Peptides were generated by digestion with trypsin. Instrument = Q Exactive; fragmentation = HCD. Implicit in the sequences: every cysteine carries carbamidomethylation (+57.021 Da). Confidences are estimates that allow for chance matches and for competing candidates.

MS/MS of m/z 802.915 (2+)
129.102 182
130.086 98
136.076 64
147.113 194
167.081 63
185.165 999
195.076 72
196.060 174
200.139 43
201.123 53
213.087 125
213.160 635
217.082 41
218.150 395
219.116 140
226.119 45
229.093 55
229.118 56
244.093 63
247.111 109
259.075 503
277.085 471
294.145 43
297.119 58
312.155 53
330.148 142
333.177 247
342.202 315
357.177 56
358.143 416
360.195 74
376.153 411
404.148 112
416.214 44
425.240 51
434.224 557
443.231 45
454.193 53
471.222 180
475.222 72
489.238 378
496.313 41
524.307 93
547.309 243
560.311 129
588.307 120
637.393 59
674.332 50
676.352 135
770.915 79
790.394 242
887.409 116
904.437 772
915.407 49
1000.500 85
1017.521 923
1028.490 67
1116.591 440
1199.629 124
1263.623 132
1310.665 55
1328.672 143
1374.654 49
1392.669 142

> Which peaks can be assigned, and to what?
129.102	y1-H2O
130.086	y1-NH3
147.113	y1
185.165	a2
200.139	y2-H2O
201.123	y2-NH3
213.160	b2
217.082	int(TD)
218.150	y2
219.116	int(M[Oxidation]V-CO)
229.093	int(NN)
229.118	int(VE)
244.093	int(NE)
247.111	int(M[Oxidation]V)
259.075	int(EM[Oxidation]-H2O)
277.085	int(EM[Oxidation])
333.177	y3
342.202	b3
357.177	int(NEI)
358.143	int(VEM[Oxidation]-H2O)
360.195	int(M[Oxidation]VL)
376.153	int(VEM[Oxidation])
416.214	y4-H2O
425.240	b4-CH4SO
434.224	y4
471.222	b4-H2O
475.222	int(VEM[Oxidation]V)
489.238	b4
524.307	b5-CH4SO
547.309	y5
560.311	a5
588.307	b5
637.393	b6-CH4SO
676.352	y6
770.915	p-CH4SO^2
790.394	y7
887.409	y8-NH3
904.437	y8
1000.500	y9-NH3
1017.521	y9
1116.591	y10
1199.629	y11-CH4SO
1263.623	y11
1328.672	y12-CH4SO
1374.654	y12-H2O
1392.669	y12

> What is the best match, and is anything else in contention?
LVEM[Oxidation]VLNNEITDAK - high, 99%

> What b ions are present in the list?
b2, b3, b4 and b5.

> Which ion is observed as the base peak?
The annotation at m/z 185.165 is a2, which stands for the first 2 residues (LV), charge 1+, minus CO.